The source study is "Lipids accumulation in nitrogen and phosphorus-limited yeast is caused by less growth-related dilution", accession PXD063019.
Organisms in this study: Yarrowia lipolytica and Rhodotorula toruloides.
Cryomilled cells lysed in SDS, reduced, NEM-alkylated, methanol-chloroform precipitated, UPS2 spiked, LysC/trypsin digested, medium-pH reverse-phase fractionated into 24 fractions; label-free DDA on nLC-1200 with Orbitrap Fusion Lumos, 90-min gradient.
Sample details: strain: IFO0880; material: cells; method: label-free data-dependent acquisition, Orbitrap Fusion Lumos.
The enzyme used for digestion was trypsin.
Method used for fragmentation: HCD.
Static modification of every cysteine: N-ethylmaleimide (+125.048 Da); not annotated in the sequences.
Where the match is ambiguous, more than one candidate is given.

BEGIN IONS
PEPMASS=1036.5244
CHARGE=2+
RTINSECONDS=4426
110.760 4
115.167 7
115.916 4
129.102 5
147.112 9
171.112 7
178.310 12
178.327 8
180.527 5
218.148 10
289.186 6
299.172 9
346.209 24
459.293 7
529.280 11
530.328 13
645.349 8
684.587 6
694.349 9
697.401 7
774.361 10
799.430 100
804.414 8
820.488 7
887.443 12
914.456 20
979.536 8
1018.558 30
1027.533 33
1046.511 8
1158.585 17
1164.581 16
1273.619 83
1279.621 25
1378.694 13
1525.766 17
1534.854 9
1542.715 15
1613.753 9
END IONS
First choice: AVQTFFVDHLDPGDAIGAAK, probability 0.99
PTMs: none | Monoisotopic mass: 2071.0375 Da | Precursor error: -1.5 ppm | Explained intensity: 78% | Backbone bonds with an ion: 16 of 19 | Residues whose order the peaks leave open: A1-V2, T4-F5, P12-G13
Peak labels:
147.112 → y1
218.148 → y2
289.186 → y3
346.209 → y4
459.293 → y5
530.328 → y6
645.349 → y7
799.430 → y9
914.456 → y10
1027.533 → y11
1164.581 → y12
1279.621 → y13
1378.694 → y14
1525.766 → y15
887.443 → y17 2+
171.112 → b2
299.172 → b3
694.349 → b6
1158.585 → b10
1273.619 → b11
1542.715 → b14
1613.753 → b15
129.102 → y1-H2O
529.280 → b5-H2O